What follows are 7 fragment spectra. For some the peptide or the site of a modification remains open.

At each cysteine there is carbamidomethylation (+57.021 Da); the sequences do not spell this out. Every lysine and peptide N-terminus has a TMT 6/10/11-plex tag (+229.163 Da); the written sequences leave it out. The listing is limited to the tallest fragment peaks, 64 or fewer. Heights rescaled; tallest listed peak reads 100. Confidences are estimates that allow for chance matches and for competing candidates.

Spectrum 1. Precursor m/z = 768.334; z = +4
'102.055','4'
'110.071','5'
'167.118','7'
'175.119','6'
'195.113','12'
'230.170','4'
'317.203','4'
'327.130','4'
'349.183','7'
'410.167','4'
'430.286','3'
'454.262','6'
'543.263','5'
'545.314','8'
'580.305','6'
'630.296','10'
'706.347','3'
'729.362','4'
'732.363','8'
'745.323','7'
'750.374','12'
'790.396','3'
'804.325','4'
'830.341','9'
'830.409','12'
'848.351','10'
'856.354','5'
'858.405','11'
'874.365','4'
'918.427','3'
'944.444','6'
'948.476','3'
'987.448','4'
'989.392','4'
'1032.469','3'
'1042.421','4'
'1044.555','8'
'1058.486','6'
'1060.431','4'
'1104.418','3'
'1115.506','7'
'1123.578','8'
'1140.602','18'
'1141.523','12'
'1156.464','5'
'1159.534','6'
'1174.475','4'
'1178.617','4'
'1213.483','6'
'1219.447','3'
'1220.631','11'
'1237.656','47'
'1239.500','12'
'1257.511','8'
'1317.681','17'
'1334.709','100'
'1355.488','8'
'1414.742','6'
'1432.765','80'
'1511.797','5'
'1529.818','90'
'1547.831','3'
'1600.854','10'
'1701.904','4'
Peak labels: 175.119 = y1, 1141.523 = y9, 317.203 = b1, 454.262 = b2, 790.396 = y7-H3PO4, 1140.602 = y10-H3PO4, 1237.656 = y11-H3PO4, 1334.709 = y12-H3PO4, 580.305 = b4-H3PO4, 848.351 = b6-H3PO4, 1060.431 = b8-H3PO4, 1174.475 = b9-H3PO4, 1355.488 = b10-H2O, 327.130 = PDN internal, 110.071 = Imm-H, 230.170 = intact tag
Leading candidate: SHS[Phospho]GTS[Phospho]PDNTAPPPPPPRPQPS[Phospho]HSR [very low, 35%]; alternatively SHS[Phospho]GTS[Phospho]PDNTAPPPPPPRPQPSHS[Phospho]R [very low, 30%]; alternatively SHSGT[Phospho]S[Phospho]PDNTAPPPPPPRPQPS[Phospho]HSR [very low, 10%]; alternatively SHSGT[Phospho]S[Phospho]PDNTAPPPPPPRPQPSHS[Phospho]R [very low, 5%]
Organism: Homo sapiens

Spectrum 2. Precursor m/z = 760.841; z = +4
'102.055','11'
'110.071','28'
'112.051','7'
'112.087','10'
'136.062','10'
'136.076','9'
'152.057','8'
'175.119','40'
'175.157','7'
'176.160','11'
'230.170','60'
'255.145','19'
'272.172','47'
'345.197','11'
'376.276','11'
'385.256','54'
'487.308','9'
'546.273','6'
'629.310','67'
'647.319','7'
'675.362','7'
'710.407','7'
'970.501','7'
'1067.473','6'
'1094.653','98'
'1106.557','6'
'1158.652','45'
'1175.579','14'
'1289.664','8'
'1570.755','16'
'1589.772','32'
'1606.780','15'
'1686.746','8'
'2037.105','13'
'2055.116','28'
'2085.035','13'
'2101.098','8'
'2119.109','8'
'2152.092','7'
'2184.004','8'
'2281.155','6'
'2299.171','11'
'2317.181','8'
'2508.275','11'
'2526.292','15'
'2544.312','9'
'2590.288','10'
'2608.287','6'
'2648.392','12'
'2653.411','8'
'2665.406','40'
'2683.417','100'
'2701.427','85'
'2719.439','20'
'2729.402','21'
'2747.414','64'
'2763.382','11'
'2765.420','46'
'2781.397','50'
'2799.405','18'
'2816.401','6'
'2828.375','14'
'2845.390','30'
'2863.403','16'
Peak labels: 175.119 = y1, 272.172 = y2, 385.256 = y3, 1158.652 = y8, 345.197 = b1, 546.273 = b4, 1067.473 = b8, 255.145 = y2-NH3, 1094.653 = y8-CH4SO, 629.310 = b5-H3PO4, 1106.557 = b9-H3PO4, 110.071 = Imm-H, 112.087 = Imm-R-NH3, 230.170 = intact tag
Leading candidate: DGSGT[Phospho]PSRHS[Phospho]LSGSS[Phospho]PGM[Oxidation]KDIPR [very low, 15%]; alternatively DGSGTPS[Phospho]RHS[Phospho]LSGSS[Phospho]PGM[Oxidation]KDIPR [very low, 10%]; alternatively DGSGT[Phospho]PSRHSLS[Phospho]GSS[Phospho]PGM[Oxidation]KDIPR [very low, 10%]; alternatively DGSGT[Phospho]PSRHSLSGS[Phospho]S[Phospho]PGM[Oxidation]KDIPR [very low, 10%]

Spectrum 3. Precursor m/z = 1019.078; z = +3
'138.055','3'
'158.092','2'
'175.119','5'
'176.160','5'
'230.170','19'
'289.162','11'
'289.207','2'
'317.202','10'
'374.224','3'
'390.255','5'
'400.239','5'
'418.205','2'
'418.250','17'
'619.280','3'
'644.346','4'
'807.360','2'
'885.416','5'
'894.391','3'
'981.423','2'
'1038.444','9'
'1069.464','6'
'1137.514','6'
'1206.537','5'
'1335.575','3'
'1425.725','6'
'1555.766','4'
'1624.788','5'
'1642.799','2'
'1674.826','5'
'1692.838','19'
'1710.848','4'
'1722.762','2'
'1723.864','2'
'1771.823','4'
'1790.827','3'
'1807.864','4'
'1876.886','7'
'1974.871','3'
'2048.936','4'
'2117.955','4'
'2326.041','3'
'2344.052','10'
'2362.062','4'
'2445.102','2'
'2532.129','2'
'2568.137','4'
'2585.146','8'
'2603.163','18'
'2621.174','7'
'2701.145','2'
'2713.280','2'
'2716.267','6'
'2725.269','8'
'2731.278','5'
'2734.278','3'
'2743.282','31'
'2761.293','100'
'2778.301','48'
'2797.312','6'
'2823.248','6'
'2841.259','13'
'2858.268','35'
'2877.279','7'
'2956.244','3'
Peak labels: 175.119 = y1, 289.162 = y3, 418.205 = y4, 619.280 = y6, 807.360 = y8, 894.391 = y9, 981.423 = y10, 1038.444 = y11, 1137.514 = y12, 1790.827 = y15, 317.202 = b1, 418.250 = b2, 644.346 = b4, 158.092 = y1-NH3, 1206.537 = y13-H3PO4, 1335.575 = y14-H3PO4, 1692.838 = y15-H3PO4, 1807.864 = y16-H3PO4, 1974.871 = y17-H3PO4, 400.239 = b2-H2O, 885.416 = b7-H3PO4, 289.207 = a1, 390.255 = a2, 230.170 = intact tag
Leading candidate: STPES[Phospho]GDS[Phospho]DKES[Phospho]VGSSSTSNEGGR [very high, 98%]
Organism: Homo sapiens; Order not fixed by the main ion series: P3-E4, S5-D9, K10-S12, S17-T18, S19-N20

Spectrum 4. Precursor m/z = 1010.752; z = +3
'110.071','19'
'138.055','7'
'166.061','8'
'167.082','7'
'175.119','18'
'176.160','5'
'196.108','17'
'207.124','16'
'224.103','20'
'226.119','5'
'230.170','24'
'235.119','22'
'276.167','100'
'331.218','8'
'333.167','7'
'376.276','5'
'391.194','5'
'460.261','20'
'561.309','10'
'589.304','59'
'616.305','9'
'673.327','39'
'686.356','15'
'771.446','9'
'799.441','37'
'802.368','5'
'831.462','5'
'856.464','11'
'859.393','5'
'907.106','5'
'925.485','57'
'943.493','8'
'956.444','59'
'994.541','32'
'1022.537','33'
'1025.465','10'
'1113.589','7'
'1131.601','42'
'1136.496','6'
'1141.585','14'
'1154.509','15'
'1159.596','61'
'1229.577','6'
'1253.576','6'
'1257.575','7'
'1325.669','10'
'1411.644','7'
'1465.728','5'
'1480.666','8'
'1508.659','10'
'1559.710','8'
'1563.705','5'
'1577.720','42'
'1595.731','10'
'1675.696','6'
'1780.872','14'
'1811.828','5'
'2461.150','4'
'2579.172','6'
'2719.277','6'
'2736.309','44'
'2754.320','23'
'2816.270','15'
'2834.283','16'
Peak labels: 175.119 = y1, 276.167 = y2, 391.194 = y3, 616.305 = y5, 673.327 = y6, 802.368 = y7, 859.393 = y8, 956.444 = y9, 331.218 = b1, 460.261 = b2, 589.304 = b3, 686.356 = b4, 799.441 = b5, 856.464 = b6, 1257.575 = b9, 1025.465 = y10-H3PO4, 1154.509 = y11-H3PO4, 1253.576 = y12-H3PO4, 1411.644 = y14-H3PO4, 1675.696 = y16-H3PO4, 925.485 = b7-H3PO4, 1022.537 = b8-H3PO4, 1159.596 = b9-H3PO4, 1480.666 = b12-H3PO4, 561.309 = a3, 771.446 = a5, 1229.577 = a9, 207.124 = PH-CO internal, 226.119 = PQ internal, 235.119 = PH internal, 110.071 = Imm-H, 230.170 = intact tag
Leading candidate: TEEPLGS[Phospho]PHPS[Phospho]GTVES[Phospho]PGEGPQDTR [high, 95%]
Organism: Homo sapiens; Order not fixed by the main ion series: S7-H9, P10-S16, P21-Q22

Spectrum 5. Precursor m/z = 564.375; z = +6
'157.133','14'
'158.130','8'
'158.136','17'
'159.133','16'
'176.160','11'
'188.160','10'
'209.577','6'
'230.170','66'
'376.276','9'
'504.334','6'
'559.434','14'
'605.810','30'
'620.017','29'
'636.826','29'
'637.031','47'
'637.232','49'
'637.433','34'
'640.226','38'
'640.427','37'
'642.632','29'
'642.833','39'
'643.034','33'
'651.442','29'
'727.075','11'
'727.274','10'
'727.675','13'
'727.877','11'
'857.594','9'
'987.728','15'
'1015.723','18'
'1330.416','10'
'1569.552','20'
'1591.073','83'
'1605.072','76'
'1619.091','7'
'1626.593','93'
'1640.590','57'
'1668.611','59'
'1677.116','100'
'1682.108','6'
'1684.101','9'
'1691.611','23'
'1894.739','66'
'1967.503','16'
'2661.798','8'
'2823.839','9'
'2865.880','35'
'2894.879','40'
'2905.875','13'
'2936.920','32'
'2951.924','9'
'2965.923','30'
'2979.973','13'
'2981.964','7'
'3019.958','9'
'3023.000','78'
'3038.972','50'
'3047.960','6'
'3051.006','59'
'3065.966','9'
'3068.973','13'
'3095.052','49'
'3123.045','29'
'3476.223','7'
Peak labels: none made
Leading candidate: not identified

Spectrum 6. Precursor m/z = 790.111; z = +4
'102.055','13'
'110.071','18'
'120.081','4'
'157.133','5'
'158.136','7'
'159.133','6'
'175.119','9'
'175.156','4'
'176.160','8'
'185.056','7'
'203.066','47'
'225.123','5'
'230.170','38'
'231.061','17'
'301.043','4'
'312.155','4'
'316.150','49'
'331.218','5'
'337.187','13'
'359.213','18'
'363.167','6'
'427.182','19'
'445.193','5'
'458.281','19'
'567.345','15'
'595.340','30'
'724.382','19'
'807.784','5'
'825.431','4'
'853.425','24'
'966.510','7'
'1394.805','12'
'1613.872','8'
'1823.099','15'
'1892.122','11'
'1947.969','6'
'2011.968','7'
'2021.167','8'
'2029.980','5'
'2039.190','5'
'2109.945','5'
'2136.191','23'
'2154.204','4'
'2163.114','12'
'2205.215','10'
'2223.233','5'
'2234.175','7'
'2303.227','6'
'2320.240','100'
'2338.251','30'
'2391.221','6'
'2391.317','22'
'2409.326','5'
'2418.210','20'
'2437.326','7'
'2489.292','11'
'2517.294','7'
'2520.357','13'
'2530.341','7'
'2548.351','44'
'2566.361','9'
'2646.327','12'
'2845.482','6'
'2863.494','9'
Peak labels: 301.043 = y2, 359.213 = b1, 458.281 = b2, 595.340 = b3, 724.382 = b4, 853.425 = b5, 966.510 = b6, 1394.805 = b8, 1823.099 = b10, 2234.175 = b13, 203.066 = y2-H3PO4, 316.150 = y3-H3PO4, 445.193 = y4-H3PO4, 1892.122 = b11-H3PO4, 2021.167 = b12-H3PO4, 2136.191 = b13-H3PO4, 2418.210 = b15-H3PO4, 2517.294 = b16-H3PO4, 2646.327 = b17-H3PO4, 331.218 = a1, 567.345 = a3, 825.431 = a5, 102.055 = Imm-E, 110.071 = Imm-H, 230.170 = intact tag
Leading candidate: EVHEELAKAKS[Phospho]EDS[Phospho]DVELS[Phospho]D [high, 90%]
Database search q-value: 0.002; Organism: Homo sapiens; Order not fixed by the main ion series: A7-K8, A9-K10, S11-D13, S14-L18, S19-D20

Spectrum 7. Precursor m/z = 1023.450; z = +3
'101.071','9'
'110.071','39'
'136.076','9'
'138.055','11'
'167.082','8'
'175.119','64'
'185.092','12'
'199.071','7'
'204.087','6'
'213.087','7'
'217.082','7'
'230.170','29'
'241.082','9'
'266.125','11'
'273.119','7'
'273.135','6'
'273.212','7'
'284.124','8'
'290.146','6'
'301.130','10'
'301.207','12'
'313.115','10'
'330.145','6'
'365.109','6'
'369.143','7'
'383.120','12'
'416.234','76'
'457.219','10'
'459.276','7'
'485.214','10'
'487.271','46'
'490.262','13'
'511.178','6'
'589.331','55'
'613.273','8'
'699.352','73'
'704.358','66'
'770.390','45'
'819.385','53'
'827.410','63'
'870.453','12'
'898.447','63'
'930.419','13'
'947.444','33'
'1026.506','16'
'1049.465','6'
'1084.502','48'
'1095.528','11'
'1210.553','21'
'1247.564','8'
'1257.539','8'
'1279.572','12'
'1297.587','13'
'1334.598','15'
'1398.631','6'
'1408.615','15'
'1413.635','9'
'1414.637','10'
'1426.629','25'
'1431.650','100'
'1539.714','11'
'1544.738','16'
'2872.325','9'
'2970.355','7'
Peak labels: 175.119 = y1, 290.146 = y2, 490.262 = y4, 589.331 = y5, 704.358 = y6, 819.385 = y7, 947.444 = y8, 1084.502 = y9, 1247.564 = y10, 301.207 = b1, 416.234 = b2, 487.271 = b3, 699.352 = b5, 770.390 = b6, 827.410 = b7, 898.447 = b8, 1026.506 = b9, 273.119 = y2-NH3, 930.419 = y8-NH3, 1413.635 = y12-H3PO4, 1095.528 = b10-H2O, 1210.553 = b11-H2O, 1297.587 = b12-H2O, 1426.629 = b13-H2O, 1539.714 = b14-H2O, 1398.631 = b25-H3PO4^2+, 273.212 = a1, 459.276 = a3, 870.453 = a8, 185.092 = PD-CO internal, 199.071 = SE-H2O internal, 213.087 = PD internal, 217.082 = SE internal, 266.125 = HQ internal, 273.135 = YH-CO internal, 284.124 = DAP internal, 301.130 = YH internal, 101.071 = Imm-Q, 110.071 = Imm-H, 136.076 = Imm-Y, 230.170 = intact tag, 1414.637 = y12-H3PO4 isotope
Leading candidate: ADAPDAGAQSDSELPS[Phospho]YHQN[Deamidated]DVSLDR [high, 90%]
Organism: Homo sapiens; Order not fixed by the main ion series: P4-D5, S10-S16, S23-L24

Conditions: The sample was taken from Homo sapiens. Protease for the digest: trypsin. Instrument used: Q Exactive HF-X. The software merged each recognised isotope cluster into one peak at charge 1.